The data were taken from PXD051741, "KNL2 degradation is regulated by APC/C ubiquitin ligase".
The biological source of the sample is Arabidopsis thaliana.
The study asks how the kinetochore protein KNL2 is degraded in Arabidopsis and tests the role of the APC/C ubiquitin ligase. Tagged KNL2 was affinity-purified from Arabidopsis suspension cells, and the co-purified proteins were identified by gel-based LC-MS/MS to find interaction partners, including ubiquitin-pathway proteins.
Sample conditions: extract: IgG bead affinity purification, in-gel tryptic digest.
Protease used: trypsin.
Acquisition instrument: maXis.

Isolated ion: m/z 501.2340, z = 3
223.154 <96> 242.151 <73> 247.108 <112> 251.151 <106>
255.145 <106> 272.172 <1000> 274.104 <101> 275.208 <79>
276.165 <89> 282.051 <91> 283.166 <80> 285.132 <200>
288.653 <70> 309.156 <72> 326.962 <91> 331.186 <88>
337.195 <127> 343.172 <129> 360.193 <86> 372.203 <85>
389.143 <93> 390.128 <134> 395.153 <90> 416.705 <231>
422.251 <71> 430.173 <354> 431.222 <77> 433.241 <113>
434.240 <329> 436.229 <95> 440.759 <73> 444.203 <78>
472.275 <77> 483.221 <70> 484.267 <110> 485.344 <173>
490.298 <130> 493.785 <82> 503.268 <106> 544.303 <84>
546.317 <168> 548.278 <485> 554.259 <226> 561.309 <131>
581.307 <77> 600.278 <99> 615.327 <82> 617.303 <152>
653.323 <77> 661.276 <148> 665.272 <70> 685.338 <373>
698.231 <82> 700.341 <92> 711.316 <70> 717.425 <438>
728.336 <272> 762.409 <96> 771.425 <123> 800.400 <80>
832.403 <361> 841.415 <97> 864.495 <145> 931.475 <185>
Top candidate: YEHLGQLC[+57.0215]NDPR (confidence 90%)
Mods: carbamidomethylation on C8 | Chemical formula: C63H96N20O21S | Calculated monoisotopic mass: 1500.6780 Da | Explained intensity: 24% | Cleavages seen: 5 of 11 | Measured neutral mass: 1500.680 Da
Explained peaks:
255.145 → y2-NH3
272.172 → y2
430.173 → b3
436.229 → HLGQ internal
600.278 → b5
661.276 → y5
700.341 → a6
711.316 → b6-NH3
728.336 → b6
841.415 → b7